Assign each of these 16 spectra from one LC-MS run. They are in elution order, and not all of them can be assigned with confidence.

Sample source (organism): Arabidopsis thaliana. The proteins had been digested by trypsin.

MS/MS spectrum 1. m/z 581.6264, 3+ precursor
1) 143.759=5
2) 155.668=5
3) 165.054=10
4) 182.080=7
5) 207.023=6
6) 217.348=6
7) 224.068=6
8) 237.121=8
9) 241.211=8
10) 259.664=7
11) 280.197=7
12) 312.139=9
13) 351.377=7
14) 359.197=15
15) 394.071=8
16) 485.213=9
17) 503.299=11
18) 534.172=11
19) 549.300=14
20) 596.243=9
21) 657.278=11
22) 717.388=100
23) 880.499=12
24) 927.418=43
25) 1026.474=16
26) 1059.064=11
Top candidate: SSVTTHDQAVPASLSSR
Chance of being right: 0.60
Alternatives: none of these (confidence 0.40)
Assigned peaks:
549.300  y5
717.388  y7
359.197  y7(2+)
927.418  b9
1026.474  b10

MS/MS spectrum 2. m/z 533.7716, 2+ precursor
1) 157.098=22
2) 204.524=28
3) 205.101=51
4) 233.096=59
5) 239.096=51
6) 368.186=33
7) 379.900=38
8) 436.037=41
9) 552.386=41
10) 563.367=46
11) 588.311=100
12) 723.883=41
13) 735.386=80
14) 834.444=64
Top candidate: TMVFPTNTR
Chance of being right: 0.90
Alternatives: -
Assigned peaks:
588.311  y5
735.386  y6
368.186  y6(2+)
834.444  y7
233.096  b2
205.101  a2

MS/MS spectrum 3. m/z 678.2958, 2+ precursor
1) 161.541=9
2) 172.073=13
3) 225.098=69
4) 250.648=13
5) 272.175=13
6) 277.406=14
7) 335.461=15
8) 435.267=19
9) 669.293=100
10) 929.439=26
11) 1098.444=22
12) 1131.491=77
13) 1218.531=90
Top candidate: HSSDYSEDFLR
Chance of being right: 0.90
Alternatives: -
Assigned peaks:
435.267  y3
929.439  y7
1131.491  y9
1218.531  y10
225.098  b2
669.293  p-H2O(2+)

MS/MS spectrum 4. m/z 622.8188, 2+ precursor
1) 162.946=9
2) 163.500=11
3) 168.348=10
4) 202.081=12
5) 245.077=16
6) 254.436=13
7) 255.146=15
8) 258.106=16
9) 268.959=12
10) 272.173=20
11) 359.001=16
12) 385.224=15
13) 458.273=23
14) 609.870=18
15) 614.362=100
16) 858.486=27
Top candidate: AADEMIGVSVPR
Chance of being right: 0.90
Alternatives: -
Assigned peaks:
272.173  y2
458.273  y4
614.362  y6
858.486  y8
258.106  b3
255.146  y2-NH3
245.077  DE internal

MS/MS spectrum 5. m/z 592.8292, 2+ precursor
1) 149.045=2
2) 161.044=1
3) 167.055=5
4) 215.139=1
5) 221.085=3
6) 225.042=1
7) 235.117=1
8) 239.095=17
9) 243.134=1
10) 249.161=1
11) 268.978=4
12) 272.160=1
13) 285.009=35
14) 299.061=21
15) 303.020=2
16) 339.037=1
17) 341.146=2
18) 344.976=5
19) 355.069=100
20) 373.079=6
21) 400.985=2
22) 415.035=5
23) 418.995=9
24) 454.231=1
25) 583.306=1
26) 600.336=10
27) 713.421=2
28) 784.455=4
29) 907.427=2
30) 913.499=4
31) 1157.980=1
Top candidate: SAIEALPENLK
Chance of being right: 0.90
Alternatives: -
Assigned peaks:
600.336  y5
713.421  y6
784.455  y7
913.499  y8
272.160  b3
583.306  y5-NH3
454.231  b5-H2O

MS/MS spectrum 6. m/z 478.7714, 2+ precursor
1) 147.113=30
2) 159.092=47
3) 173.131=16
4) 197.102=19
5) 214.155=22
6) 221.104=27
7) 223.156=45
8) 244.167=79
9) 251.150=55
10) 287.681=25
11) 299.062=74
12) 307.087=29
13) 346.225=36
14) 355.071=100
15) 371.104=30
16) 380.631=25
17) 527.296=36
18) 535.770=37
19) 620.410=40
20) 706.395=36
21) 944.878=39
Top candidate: HLLYWPK
Chance of being right: 0.95
Alternatives: -
Assigned peaks:
147.113  y1
244.167  y2
706.395  y5
251.150  b2
527.296  b4
346.225  b3-H2O
223.156  a2
159.092  Imm-W

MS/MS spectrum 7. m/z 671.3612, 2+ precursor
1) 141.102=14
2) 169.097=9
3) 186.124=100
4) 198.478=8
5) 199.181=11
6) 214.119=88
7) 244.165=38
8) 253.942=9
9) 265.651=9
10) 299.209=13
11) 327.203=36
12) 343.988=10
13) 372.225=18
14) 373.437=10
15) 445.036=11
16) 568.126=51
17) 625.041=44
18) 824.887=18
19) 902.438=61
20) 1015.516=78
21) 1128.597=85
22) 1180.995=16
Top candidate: NVIIEQSWGAPK
Chance of being right: 0.90
Alternatives: -
Assigned peaks:
244.165  y2
372.225  y4
902.438  y8
1015.516  y9
1128.597  y10
214.119  b2
327.203  b3
186.124  a2
299.209  a3
141.102  AP-CO internal
169.097  AP internal

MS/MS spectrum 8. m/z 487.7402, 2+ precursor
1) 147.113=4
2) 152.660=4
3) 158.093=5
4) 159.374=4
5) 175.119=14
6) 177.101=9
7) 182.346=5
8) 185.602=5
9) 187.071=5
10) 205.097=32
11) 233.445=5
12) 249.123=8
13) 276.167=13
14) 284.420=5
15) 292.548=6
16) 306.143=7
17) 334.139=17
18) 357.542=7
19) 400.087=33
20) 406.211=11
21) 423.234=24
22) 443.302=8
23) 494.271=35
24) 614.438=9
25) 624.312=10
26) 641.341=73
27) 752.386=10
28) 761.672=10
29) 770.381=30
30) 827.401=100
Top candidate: FGEFAFTR
Chance of being right: 0.99
Alternatives: -
Assigned peaks:
175.119  y1
276.167  y2
423.234  y3
494.271  y4
641.341  y5
770.381  y6
827.401  y7
205.097  b2
334.139  b3
158.093  y1-NH3
406.211  y3-NH3
624.312  y5-NH3
177.101  a2
306.143  a3
187.071  GE internal
249.123  FT internal

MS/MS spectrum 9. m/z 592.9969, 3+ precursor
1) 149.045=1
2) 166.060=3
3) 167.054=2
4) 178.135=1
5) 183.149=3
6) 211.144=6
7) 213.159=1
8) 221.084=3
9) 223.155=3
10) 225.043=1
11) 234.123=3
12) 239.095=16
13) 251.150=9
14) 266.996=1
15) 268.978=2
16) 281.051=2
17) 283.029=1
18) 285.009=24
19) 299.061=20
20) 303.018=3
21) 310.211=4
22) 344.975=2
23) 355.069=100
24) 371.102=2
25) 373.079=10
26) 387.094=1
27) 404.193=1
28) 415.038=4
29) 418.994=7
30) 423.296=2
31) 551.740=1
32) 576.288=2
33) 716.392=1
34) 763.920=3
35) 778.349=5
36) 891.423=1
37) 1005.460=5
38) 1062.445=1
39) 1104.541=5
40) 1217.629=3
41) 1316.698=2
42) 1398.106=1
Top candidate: LHPLVIVNISDHYTR
Chance of being right: 0.90
Alternatives: -
Assigned peaks:
576.288  y4
778.349  y6
891.423  y7
1005.460  y8
1104.541  y9
1217.629  y10
1316.698  y11
763.920  y13(2+)
251.150  b2
223.155  a2

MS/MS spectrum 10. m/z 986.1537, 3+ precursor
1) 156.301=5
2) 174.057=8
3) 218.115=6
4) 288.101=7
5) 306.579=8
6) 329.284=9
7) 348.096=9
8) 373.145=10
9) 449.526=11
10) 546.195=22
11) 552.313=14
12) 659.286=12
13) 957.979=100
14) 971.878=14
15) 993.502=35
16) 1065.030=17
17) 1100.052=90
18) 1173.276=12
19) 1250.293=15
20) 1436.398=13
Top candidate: (+42.01)-MNSGGGIVAAAAPSSGGGNVEWHVRPPNPK
Chance of being right: 0.90
Alternatives: -
Assigned peaks:
552.313  y5
957.979  y18(2+)
993.502  y19(2+)
1100.052  y22(2+)
174.057  b1
288.101  b2
546.195  b6
659.286  b7

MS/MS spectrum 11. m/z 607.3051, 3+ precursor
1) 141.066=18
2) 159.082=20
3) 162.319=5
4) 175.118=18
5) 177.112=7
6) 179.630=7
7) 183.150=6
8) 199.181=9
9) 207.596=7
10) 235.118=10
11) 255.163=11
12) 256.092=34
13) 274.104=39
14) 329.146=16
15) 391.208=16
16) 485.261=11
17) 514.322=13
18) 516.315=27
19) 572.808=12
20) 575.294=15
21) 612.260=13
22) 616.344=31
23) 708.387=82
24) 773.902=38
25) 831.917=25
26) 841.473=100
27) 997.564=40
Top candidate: GTDMPSPHGVPIDLLDR
Chance of being right: 0.90
Alternatives: -
Assigned peaks:
175.118  y1
516.315  y4
841.473  y7
997.564  y9
616.344  y11(2+)
708.387  y13(2+)
773.902  y14(2+)
274.104  b3
141.066  b2-H2O
256.092  b3-H2O
235.118  PH internal
391.208  PHGV internal
575.294  PSPHGV internal

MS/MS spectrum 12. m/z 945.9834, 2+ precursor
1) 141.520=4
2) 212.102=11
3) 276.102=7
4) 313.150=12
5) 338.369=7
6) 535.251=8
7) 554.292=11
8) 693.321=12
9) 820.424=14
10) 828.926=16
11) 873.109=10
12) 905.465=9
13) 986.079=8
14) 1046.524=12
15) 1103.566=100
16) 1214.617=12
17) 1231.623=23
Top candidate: FSPNTLQPTIVSASWDK
Chance of being right: 0.90
Alternatives: -
Assigned peaks:
535.251  y4
693.321  y6
905.465  y8
1103.566  y10
1231.623  y11
828.926  y15(2+)
212.102  PN internal
313.150  PNT internal
554.292  PNTLQ internal

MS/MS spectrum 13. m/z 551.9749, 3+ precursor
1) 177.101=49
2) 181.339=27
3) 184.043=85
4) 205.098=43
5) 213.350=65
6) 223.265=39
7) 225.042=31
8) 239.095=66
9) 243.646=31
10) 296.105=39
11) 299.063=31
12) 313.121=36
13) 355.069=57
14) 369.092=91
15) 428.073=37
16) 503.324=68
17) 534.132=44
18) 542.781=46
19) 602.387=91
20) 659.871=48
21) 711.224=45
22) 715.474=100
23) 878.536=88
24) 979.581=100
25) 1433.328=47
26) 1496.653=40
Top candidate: LGFEEVTYIVDLKK
Chance of being right: 0.90
Alternatives: -
Assigned peaks:
503.324  y4
602.387  y5
715.474  y6
878.536  y7
979.581  y8
243.646  y4-NH3(2+)
659.871  y11-H2O(2+)

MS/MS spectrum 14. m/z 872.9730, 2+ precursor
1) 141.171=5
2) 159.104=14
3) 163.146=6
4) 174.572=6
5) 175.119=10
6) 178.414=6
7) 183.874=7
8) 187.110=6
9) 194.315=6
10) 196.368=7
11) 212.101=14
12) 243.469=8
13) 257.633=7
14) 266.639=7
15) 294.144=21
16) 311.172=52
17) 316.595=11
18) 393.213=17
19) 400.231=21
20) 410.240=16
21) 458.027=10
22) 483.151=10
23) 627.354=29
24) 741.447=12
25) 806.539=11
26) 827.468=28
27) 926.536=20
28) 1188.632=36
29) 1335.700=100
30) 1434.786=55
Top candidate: NPVVFFDVSIGGIPAGR
Chance of being right: 0.99
Alternatives: -
Assigned peaks:
175.119  y1
400.231  y4
627.354  y7
827.468  y9
926.536  y10
1188.632  y12
1335.700  y13
1434.786  y14
212.101  b2
311.172  b3
410.240  b4
294.144  b3-NH3
393.213  b4-NH3

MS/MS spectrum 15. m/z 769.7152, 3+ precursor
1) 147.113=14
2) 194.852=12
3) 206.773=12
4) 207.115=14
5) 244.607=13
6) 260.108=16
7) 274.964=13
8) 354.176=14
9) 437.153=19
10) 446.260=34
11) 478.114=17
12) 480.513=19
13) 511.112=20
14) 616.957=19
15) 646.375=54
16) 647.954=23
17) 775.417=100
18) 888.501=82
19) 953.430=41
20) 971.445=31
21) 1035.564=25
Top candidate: KDPQQTDASVDSFLESLGLEK
Chance of being right: 0.90
Alternatives: -
Assigned peaks:
147.113  y1
446.260  y4
646.375  y6
775.417  y7
888.501  y8
1035.564  y9
971.445  b9
953.430  b9-H2O
354.176  PQQ internal

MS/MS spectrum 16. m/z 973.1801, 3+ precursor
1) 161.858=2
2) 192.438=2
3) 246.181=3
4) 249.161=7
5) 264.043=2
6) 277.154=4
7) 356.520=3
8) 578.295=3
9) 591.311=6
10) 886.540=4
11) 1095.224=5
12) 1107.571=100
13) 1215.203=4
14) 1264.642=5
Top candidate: IYISNLPPDVTTDELKDLFGGIGQVGR
Chance of being right: 0.60
Alternatives: none of these (confidence 0.40)
Assigned peaks:
1107.571  y21(2+)
1264.642  y24(2+)
277.154  b2
591.311  b5
249.161  a2